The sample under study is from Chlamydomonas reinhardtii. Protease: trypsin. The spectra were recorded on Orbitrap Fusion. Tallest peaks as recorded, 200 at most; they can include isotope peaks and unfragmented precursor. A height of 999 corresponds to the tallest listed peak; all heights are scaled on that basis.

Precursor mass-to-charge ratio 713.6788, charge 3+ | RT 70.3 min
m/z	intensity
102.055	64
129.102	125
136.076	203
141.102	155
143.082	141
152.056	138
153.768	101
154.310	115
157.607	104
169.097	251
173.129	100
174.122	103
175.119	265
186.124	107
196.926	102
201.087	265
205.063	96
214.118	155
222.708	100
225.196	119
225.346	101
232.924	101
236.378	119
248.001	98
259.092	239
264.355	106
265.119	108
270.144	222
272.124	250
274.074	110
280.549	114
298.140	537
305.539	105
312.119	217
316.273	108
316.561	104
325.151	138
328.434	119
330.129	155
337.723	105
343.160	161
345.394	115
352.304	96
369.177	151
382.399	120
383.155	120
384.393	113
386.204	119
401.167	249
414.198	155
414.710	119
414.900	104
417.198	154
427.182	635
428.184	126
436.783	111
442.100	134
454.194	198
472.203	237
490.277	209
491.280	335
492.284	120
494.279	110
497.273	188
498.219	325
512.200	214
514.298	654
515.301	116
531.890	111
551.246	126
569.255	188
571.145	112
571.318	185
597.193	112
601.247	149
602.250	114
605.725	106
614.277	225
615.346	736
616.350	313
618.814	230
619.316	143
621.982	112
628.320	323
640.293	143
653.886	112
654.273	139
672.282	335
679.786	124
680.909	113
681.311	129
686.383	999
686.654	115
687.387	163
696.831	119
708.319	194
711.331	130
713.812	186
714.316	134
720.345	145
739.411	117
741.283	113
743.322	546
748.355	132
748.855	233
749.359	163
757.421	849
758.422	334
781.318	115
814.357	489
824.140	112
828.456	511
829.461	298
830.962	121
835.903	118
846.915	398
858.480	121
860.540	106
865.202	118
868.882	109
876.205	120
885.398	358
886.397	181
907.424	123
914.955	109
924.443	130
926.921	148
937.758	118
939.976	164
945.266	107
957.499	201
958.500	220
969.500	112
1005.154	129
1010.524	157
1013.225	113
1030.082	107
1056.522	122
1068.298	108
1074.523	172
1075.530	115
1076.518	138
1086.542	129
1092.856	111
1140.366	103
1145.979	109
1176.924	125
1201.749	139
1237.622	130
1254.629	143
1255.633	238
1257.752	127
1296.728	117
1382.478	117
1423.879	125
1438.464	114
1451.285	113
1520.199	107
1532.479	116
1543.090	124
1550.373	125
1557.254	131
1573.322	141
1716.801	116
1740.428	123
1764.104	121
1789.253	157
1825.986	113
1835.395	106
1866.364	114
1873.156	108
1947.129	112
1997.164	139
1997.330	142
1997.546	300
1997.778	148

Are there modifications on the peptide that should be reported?
Negative.

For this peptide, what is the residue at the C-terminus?
R, arginine.

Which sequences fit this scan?
AAEEAEAAAAPAEEAAATPLER (confidence 99%)

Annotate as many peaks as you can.
immonium E = 102.055; b2 = 143.082; y1 = 175.119; int. AAA = 214.118; int. ATP = 270.144; b3 = 272.124; int. PAE = 298.140; int. AEE-H2O = 312.119; int. AEE = 330.129; int. AEAA = 343.160; int. APAE = 369.177; b4-H2O = 383.155; b4 = 401.167; int. PAEE = 427.182; int. PAEE M+1 = 428.184; b5-H2O = 454.194; b5 = 472.203; y4-NH3 = 497.273; int. PAEEA = 498.219; y4 = 514.298; y4 M+1 = 515.301; int. PAEEAA = 569.255; b6 = 601.247; b6 M+1 = 602.250; y5 = 615.346; y5 M+1 = 616.350; y12-H2O^2+ = 618.814; y12-H2O^2+ M+1 = 619.316; b7-H2O = 654.273; b7 = 672.282; y6 = 686.383; y6 M+1 = 687.387; y7-H2O = 739.411; b8 = 743.322; y7 = 757.421; y7 M+1 = 758.422; b9 = 814.357; y8 = 828.456; y8 M+1 = 829.461; b10 = 885.398; b10 M+1 = 886.397; y9 = 957.499; y9 M+1 = 958.500; y10 = 1086.542; y12 = 1254.629

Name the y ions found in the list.
y1, y4, y5, y6, y7, y8, y9, y10 and y12.

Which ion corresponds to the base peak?
Peak at m/z 686.383, assigned y6: the last 6 residues (ATPLER), charge 1+.

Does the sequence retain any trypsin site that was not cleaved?
No.